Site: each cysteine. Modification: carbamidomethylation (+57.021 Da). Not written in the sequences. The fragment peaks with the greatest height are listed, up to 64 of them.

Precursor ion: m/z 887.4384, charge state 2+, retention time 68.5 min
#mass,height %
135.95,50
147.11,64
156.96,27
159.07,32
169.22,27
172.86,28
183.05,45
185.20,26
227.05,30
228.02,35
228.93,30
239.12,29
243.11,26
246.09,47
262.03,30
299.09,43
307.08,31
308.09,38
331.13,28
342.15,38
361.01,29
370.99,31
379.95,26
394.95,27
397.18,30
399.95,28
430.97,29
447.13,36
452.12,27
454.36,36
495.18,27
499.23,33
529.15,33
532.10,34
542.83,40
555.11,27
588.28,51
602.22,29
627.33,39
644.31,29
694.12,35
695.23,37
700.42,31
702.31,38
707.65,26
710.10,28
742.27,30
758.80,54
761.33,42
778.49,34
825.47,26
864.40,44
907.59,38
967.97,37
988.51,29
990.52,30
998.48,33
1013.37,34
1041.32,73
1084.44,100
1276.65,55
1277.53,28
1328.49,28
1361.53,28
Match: (carb)-SETHGSLEEAMLTVVK
Match probability: 70%
Alternatives: none found
Measured neutral mass: 1772.862 Da
Explained peaks: 1084.44 b(10), 147.11 y(1), 1276.65 y(12), 246.09 y(2), 761.33 y(7), 542.83 b(10)++, 1013.37 b(9), 361.01 b(3), 1328.49 b(12), 1277.53 y(12) 13C, 555.11 b(5), 707.65 y(13)++

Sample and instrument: Peptides were generated by digestion with trypsin. Peptide fragmentation: HCD. Expect fragment mass errors of up to 0.5 m/z.